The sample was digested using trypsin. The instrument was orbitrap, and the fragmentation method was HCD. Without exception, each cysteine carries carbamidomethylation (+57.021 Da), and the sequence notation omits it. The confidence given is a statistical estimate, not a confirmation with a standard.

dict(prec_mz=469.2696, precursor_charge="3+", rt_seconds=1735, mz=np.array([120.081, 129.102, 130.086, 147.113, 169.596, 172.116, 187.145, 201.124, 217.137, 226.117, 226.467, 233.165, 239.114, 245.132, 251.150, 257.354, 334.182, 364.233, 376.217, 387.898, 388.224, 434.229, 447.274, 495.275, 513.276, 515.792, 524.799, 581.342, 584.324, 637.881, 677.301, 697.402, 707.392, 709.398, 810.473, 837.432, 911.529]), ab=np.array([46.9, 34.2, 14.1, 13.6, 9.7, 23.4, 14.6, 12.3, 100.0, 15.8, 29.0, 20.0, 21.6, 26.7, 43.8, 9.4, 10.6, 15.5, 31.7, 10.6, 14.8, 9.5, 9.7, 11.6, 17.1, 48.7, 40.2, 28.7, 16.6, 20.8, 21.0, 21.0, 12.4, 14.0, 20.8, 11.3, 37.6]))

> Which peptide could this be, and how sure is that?
1. MLLHTILAHTQK, 99%

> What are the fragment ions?
129.102 (y1-H2O) | 130.086 (y1-NH3) | 147.113 (y1) | 217.137 (a2) | 239.114 (internal-HT) | 245.132 (b2) | 251.150 (internal-LH) | 364.233 (internal-LLH) | 376.217 (y3) | 387.898 (y10 3+) | 447.274 (b8 2+) | 495.275 (b4) | 513.276 (y4) | 515.792 (b9 2+) | 524.799 (y9 2+) | 581.342 (y10 2+) | 584.324 (y5) | 637.881 (y11 2+) | 697.402 (y6) | 709.398 (b6) | 810.473 (y7) | 911.529 (y8)